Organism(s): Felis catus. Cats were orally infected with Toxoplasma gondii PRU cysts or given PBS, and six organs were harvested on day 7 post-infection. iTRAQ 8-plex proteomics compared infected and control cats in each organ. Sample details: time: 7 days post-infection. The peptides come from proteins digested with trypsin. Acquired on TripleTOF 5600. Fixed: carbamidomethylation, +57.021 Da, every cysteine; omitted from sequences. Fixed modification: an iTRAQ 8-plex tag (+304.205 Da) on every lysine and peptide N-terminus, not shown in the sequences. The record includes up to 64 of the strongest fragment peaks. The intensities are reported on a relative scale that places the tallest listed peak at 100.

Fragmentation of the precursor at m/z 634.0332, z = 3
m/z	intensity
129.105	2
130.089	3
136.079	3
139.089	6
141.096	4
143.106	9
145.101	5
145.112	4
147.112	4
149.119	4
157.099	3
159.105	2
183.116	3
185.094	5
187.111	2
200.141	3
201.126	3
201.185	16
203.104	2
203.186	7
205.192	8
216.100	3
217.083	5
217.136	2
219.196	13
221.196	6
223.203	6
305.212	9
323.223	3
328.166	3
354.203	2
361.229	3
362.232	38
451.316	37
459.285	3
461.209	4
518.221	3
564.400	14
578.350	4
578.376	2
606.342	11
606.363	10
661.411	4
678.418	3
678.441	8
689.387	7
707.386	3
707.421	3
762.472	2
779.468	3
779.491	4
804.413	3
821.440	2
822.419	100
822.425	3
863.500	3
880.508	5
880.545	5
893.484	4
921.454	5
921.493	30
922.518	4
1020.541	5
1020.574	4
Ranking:
* GPFTDVVTTNLK (very high, 99%)
Mods: only the fixed ones
Mass error: -7.8 ppm
Matched intensity: 34%
Measured neutral mass: 1899.078 Da
Peak labels: 305.212 = intact tag, 362.232 = b1, 451.316 = y1, 459.285 = b2, 564.400 = y2, 661.411 = y3-NH3, 678.441 = y3, 689.387 = b4-H2O, 779.491 = y4, 804.413 = b5-H2O, 822.425 = b5, 880.545 = y5, 921.493 = b6